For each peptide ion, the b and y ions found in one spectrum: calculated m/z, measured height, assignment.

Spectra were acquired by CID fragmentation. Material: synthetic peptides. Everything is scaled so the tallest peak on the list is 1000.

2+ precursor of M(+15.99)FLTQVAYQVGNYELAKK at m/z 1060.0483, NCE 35
346.245 / 30 "y3"
408.195 / 140 "b3"
459.329 / 110 "y4"
509.243 / 50 "b4"
511.287 / 20 "y9++"
575.317 / 10 "y10++"
588.372 / 80 "y5"
637.301 / 90 "b5"
656.848 / 40 "y11++"
692.367 / 20 "y12++"
736.370 / 180 "b6"
741.901 / 40 "y13++"
751.435 / 120 "y6"
805.930 / 70 "y14++"
807.407 / 140 "b7"
856.454 / 290 "y15++"
865.478 / 150 "y7"
912.996 / 390 "y16++"
922.499 / 900 "y8"
970.470 / 200 "b8"
986.995 / 80 "b17++"
1021.568 / 540 "y9"
1098.529 / 140 "b9"
1149.626 / 420 "y10"
1197.597 / 290 "b10"
1254.619 / 50 "b11"
1312.690 / 750 "y11"
1368.662 / 30 "b12"
1383.727 / 1000 "y12"
1482.795 / 400 "y13"
1531.725 / 80 "b13"
1610.854 / 150 "y14"
1660.768 / 50 "b14"
1711.901 / 220 "y15"
1773.852 / 60 "b15"
1824.985 / 20 "y16"
1844.889 / 80 "b16"
1972.984 / 20 "b17"

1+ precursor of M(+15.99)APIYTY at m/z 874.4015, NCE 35
429.217 / 180 "b4"
446.192 / 30 "y3"
592.280 / 580 "b5"
656.329 / 1000 "y5"
693.328 / 630 "b6"
727.366 / 80 "y6"

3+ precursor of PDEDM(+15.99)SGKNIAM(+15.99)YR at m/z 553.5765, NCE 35
213.087 / 133 "b2"
338.182 / 44 "y2"
342.130 / 67 "b3"
438.674 / 44 "b8++"
456.242 / 44 "y7++"
457.157 / 267 "b4"
485.218 / 133 "y3"
495.695 / 111 "b9++"
528.269 / 67 "y9++"
556.255 / 44 "y4"
601.786 / 422 "y10++"
604.192 / 67 "b5"
659.300 / 200 "y11++"
669.339 / 222 "y5"
691.224 / 22 "b6"
723.821 / 711 "y12++"
748.245 / 67 "b7"
781.335 / 1000 "y13++"
783.382 / 311 "y6"
876.340 / 222 "b8"